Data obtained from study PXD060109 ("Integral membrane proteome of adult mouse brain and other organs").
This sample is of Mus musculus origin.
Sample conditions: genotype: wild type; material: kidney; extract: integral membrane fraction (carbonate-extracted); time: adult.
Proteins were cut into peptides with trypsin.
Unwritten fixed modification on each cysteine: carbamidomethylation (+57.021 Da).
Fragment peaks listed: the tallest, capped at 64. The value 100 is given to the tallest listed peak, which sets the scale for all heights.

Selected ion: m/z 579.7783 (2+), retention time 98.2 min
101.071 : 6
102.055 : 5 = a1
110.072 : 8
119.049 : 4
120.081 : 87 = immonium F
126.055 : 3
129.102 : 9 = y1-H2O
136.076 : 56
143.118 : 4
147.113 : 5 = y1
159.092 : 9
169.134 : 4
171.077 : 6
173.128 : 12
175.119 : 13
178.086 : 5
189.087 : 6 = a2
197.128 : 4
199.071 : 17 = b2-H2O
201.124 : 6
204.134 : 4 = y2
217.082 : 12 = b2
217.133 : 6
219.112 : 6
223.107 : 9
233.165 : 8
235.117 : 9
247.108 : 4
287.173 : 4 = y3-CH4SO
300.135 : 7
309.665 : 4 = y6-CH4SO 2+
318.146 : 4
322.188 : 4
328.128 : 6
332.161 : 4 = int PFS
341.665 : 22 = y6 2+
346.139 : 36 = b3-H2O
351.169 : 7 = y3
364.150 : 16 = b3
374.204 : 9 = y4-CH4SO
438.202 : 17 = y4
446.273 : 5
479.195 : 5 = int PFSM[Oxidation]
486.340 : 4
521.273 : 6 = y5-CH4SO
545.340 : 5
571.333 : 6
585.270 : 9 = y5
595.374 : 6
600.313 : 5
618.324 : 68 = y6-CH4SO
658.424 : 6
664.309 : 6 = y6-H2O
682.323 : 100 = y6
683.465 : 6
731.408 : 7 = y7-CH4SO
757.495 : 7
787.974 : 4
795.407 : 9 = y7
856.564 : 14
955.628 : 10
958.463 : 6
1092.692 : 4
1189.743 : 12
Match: ESFLPFSM[Oxidation]GK
P(correct): 99%
Mods: oxidation on M8
Monoisotopic mass: 1157.5427 Da
Precursor error: -0.6 ppm
Matched intensity: 61%
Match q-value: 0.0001
Observed mass: 1157.542 Da
Probably mixed in: YSGLQPHVVVLVATVR (3+), giving y1 175.119, y4 446.273, y5 545.340, y6 658.424, y7 757.495, y8 856.564, y9 955.628, y10 1092.692, y11 1189.743